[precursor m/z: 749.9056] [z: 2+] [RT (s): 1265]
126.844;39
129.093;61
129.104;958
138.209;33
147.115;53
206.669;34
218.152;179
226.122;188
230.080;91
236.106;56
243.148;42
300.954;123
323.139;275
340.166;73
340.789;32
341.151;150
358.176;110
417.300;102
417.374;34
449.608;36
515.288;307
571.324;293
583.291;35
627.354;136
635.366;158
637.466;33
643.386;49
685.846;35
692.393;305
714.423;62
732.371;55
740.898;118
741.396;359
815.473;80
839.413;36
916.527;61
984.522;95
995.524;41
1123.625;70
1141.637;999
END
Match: DNKPQTTAKPAEAK
Match probability: 99%
Mods: none
Theoretical neutral mass: 1497.7787 Da
Share of listed intensity explained: 83%
Cleavages seen: 10 of 13
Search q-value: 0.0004
Species: Leuconostoc gasicomitatum
Observed mass: 1497.797 Da
Peptide ends: one end was not made by the enzyme
Stretches of unproven order: P4-Q5, P10-E12
Annotation: y1 at 147.12, y2 at 218.15, y5 at 515.29, y6 at 643.39, y7 at 714.42, y8 at 815.47, y9 at 916.53, y11 at 1141.64, y11^2 at 571.32, y12^2 at 635.37, y13^2 at 692.39, b2 at 230.08, b3 at 358.18, b5 at 583.29, b9 at 984.52, y1-H2O at 129.10, y11-H2O at 1123.63, b3-H2O at 340.17, b3-NH3 at 341.15, parent-H2O^2 at 740.90, parent-NH3^2 at 741.40, internal-PQ at 226.12, internal-NK at 243.15, internal-PQTTAK at 627.35

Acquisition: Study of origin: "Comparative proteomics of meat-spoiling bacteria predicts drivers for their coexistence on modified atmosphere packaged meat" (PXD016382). Experimental condition: material: bacterial cells; medium: meat simulation medium; time: exponential growth phase. Protein digestion was performed with trypsin. Instrument: Q Exactive HF-X, HCD.